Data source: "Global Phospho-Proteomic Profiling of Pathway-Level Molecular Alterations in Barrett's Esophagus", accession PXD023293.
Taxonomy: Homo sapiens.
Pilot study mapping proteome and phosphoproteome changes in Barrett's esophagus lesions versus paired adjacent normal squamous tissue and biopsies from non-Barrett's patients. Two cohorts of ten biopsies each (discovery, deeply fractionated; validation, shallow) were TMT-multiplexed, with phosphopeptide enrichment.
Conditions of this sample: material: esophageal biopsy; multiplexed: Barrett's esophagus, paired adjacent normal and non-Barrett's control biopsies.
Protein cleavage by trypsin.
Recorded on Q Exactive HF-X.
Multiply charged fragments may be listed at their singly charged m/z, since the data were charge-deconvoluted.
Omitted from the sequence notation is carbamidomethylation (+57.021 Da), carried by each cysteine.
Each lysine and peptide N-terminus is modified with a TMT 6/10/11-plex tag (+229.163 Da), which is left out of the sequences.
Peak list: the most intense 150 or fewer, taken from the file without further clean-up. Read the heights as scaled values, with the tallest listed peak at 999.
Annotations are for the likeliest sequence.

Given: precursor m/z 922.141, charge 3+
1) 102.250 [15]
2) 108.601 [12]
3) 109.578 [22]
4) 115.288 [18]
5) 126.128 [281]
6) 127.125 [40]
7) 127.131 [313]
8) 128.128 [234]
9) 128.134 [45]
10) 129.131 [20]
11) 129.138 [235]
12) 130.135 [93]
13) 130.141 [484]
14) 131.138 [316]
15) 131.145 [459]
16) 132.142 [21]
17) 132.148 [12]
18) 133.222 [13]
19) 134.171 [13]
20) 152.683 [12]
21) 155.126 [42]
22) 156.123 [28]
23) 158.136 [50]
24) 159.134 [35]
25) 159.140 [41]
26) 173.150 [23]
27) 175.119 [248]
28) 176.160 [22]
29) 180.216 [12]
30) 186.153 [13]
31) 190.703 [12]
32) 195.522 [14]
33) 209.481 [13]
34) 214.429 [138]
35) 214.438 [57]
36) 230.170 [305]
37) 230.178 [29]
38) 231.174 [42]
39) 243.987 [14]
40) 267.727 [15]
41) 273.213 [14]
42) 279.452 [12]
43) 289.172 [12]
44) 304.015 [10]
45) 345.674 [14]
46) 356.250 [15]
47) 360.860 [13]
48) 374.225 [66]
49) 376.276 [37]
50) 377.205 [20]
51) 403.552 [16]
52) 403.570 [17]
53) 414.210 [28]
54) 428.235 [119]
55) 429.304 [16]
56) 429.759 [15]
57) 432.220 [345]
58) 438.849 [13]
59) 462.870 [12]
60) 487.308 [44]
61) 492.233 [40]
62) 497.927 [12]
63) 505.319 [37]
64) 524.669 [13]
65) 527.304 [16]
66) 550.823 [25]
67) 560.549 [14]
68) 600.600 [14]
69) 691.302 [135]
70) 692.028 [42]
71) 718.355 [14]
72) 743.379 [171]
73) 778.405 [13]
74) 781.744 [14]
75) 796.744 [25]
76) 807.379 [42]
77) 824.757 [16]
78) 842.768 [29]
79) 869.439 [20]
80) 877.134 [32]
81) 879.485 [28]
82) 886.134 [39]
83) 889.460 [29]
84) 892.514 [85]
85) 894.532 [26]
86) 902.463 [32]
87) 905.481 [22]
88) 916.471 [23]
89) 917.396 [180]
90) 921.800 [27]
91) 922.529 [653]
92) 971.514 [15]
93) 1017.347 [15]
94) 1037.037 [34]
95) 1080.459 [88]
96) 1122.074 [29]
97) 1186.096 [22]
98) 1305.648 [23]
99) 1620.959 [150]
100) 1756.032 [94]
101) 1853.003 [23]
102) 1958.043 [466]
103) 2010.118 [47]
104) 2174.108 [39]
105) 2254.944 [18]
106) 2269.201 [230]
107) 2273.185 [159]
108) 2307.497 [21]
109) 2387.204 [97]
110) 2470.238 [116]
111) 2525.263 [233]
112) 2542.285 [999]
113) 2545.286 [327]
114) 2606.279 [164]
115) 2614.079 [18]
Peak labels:
126.13 → reporter
127.13 → reporter
127.13 → reporter
128.13 → reporter
128.13 → reporter
129.13 → reporter
129.14 → reporter
130.14 → reporter
130.14 → reporter
131.14 → reporter
131.15 → reporter
132.14 → reporter iso1
132.15 → reporter iso1
175.12 → y1
230.17 → cleaved tag
231.17 → cleaved tag iso1
377.21 → b1
414.21 → y3-H2O
428.24 → b2-CH4SO
432.22 → y3
492.23 → b2
527.30 → b3-CH4SO
691.30 → y6
743.38 → b5-CH4SO
796.74 → y16+++
807.38 → b5
916.47 → parent-NH3+++
917.40 → y8
1037.04 → y13++
1080.46 → y9
1186.10 → y16-NH3++
1620.96 → b8-CH4SO
1958.04 → y12
2010.12 → b11-CH4SO
2174.11 → y14
2269.20 → b14-CH4SO
2273.19 → y15
Suggested sequence: M(+15.99)DVTDKYKYPEGSDQER (99%)
Calculated monoisotopic mass: 2763.3994 Da; Bond coverage: 10 of 16; Taxon: Homo sapiens; Measured neutral mass: 2763.401 Da